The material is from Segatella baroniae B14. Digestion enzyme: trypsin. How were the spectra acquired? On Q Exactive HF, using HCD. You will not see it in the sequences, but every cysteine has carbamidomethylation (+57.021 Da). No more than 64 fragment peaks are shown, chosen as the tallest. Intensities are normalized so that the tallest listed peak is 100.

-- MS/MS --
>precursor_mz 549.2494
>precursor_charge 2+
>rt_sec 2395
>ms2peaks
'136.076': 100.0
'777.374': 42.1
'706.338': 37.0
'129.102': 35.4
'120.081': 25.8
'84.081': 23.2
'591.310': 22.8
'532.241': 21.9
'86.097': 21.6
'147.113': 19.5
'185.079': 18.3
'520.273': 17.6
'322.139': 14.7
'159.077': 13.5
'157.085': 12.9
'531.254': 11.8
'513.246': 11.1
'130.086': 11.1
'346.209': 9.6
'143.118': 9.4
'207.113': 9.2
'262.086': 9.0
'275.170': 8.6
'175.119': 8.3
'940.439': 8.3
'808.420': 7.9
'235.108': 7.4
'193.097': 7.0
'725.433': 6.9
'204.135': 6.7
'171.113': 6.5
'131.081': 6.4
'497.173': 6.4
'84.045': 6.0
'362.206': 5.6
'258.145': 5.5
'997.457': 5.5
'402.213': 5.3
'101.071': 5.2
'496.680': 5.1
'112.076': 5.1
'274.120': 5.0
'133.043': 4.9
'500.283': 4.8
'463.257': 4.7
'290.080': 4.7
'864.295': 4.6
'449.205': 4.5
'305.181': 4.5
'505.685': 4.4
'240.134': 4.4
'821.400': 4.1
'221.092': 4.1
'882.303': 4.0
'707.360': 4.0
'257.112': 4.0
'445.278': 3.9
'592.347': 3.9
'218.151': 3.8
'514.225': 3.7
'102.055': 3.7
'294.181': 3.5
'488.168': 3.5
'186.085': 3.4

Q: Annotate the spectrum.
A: 84.045: imm E-H2O | 84.081: imm K-NH3 | 102.055: imm E | 120.081: imm F | 129.102: y1-H2O | 130.086: y1-NH3 | 133.043: a1 | 147.113: y1 | 204.135: y2 | 258.145: y3-NH3 | 262.086: a2 | 275.170: y3 | 290.080: b2 | 346.209: y4 | 445.278: y5 | 592.347: y6 | 808.420: y8

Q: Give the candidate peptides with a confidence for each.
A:
1) CETDFVAAGK: 99%

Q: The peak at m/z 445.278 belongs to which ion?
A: The signal at m/z 445.278 corresponds to y5, namely the last 5 residues (VAAGK), charge 1+.

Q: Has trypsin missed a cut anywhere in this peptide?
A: It has none.

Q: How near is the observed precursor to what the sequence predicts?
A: The error is -1.5 ppm, given a calculated m/z of 549.2502.

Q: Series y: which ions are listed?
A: y1, y2, y3, y4, y5, y6 and y8.